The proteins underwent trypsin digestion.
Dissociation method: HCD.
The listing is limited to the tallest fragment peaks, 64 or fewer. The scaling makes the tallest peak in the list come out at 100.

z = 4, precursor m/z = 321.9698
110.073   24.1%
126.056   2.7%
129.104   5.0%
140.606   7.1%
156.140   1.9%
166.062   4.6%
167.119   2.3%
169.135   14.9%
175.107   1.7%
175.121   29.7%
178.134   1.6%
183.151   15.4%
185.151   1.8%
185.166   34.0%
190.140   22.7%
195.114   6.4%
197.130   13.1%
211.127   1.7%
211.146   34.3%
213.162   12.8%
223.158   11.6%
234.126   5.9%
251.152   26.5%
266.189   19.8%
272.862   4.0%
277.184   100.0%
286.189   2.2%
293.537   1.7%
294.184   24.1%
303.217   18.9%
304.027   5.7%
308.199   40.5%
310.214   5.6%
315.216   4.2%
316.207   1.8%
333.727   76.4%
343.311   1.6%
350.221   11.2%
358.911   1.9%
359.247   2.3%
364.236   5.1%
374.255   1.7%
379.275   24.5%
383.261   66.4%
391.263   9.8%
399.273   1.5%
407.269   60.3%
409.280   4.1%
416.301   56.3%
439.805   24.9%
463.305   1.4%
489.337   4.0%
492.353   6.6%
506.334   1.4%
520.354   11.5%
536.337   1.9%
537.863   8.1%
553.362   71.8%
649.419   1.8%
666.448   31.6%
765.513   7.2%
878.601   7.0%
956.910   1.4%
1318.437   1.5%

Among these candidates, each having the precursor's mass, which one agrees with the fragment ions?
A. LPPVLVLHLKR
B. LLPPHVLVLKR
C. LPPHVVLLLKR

LPPVLVLHLKR, choice A. Count of matched b and y ions: 20 for A, 4 for B and 9 for C.

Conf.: very high
Identified fragments:
y1: 175.121
y2: 303.217
y3: 416.301
y4: 553.362
y4(2+): 277.184
y5: 666.448
y5(2+): 333.727
y6: 765.513
y6(2+): 383.261
y7: 878.601
y7(2+): 439.805
y7(3+): 293.537
y8(2+): 489.337
y9(2+): 537.863
y9(3+): 358.911
y10(3+): 391.263
b2: 211.146
b3: 308.199
b4: 407.269
b5: 520.354
y2-17: 286.189
y3-17: 399.273
y4-17: 536.337
y5-17: 649.419
a2: 183.151
a4: 379.275
int PP-28: 167.119
int PV-28: 169.135
int VL-28: 185.166
int PP: 195.114
int PV: 197.130
int VL: 213.162
int LH-28: 223.158
int LH: 251.152
int PPV: 294.184
int PVL: 310.214
int VLH: 350.221
int LHL: 364.236
int LVLH: 463.305
int PPVLV: 506.334
imm H: 110.073
y9(3+) 13C: 359.247